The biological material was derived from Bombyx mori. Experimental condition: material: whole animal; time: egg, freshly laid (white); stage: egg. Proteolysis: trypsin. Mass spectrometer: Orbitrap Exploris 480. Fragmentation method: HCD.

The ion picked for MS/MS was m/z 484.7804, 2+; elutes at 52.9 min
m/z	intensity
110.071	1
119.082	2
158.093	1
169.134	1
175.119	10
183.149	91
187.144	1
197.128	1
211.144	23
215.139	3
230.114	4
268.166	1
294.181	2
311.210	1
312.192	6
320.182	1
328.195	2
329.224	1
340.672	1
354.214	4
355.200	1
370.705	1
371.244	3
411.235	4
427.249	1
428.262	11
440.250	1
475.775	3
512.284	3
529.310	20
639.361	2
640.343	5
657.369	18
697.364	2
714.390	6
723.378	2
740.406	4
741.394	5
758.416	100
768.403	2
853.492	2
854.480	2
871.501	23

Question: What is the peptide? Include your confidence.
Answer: PITQTGPVR
Confidence: very strong

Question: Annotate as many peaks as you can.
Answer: 158.09 [y(1)-NH3+], 169.13 [internal PV-CO], 175.12 [y(1)+], 183.15 [a(2)+], 187.14 [internal IT-CO], 197.13 [internal PV], 211.14 [b(2)+], 215.14 [internal IT], 230.11 [internal TQ], 294.18 [b(3)-H2O+], 312.19 [b(3)+], 320.18 [y(6)-H2O++], 354.21 [y(3)-NH3+], 355.20 [internal TGPV], 370.71 [y(7)-H2O++], 371.24 [y(3)+], 411.24 [y(4)-NH3+], 427.25 [y(8)-H2O++], 428.26 [y(4)+], 440.25 [b(4)+], 475.78 [prec-H2O++], 512.28 [y(5)-NH3+], 529.31 [y(5)+], 639.36 [y(6)-H2O+], 640.34 [y(6)-NH3+], 657.37 [y(6)+], 740.41 [y(7)-H2O+], 741.39 [y(7)-NH3+], 758.42 [y(7)+], 853.49 [y(8)-H2O+], 854.48 [y(8)-NH3+], 871.50 [y(8)+]

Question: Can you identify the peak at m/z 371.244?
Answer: Assignment for m/z 371.244: y(3)+, i.e. the last 3 residues (PVR), charge 1+.